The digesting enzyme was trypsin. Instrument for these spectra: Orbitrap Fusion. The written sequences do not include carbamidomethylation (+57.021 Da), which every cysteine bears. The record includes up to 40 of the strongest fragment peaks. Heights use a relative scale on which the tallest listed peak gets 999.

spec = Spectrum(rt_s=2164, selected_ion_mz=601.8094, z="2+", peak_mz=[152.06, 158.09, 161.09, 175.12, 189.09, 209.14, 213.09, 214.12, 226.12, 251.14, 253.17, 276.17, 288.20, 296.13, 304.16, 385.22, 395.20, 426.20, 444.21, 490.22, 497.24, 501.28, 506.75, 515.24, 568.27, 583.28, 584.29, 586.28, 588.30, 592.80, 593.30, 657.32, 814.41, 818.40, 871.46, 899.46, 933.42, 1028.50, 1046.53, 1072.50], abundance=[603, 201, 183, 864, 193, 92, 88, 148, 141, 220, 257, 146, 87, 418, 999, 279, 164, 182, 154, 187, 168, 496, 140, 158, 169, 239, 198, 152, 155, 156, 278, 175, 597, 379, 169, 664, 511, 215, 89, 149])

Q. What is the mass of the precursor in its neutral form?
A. 1201.604 Da, calculated as (m/z − 1.00728) × 2.

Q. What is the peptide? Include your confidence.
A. LRDSQLGEER (99%)

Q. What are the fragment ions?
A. y2 304.16, y1 175.12, b8 899.46, y8 933.42, y7 818.40, b3 385.22, precursor-NH3 2+ 593.30, b2-NH3 253.17, b5-NH3 583.28, b9 1028.50, y1-NH3 158.09, y4 490.22, a8 871.46, precursor-H2O 2+ 592.80, internal-DSQL 444.21, y5-NH3 586.28, y9-NH3 1072.50

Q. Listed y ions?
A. y1, y2, y4, y7 and y8.

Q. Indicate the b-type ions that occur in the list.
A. b3, b8 and b9.

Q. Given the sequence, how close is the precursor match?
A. Calculated m/z: 601.8098; error: -0.7 ppm.

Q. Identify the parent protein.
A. ATPase, AAA family (SPO2512, Q5LQH8, Ruegeria pomeroyi), residues 80 to 89.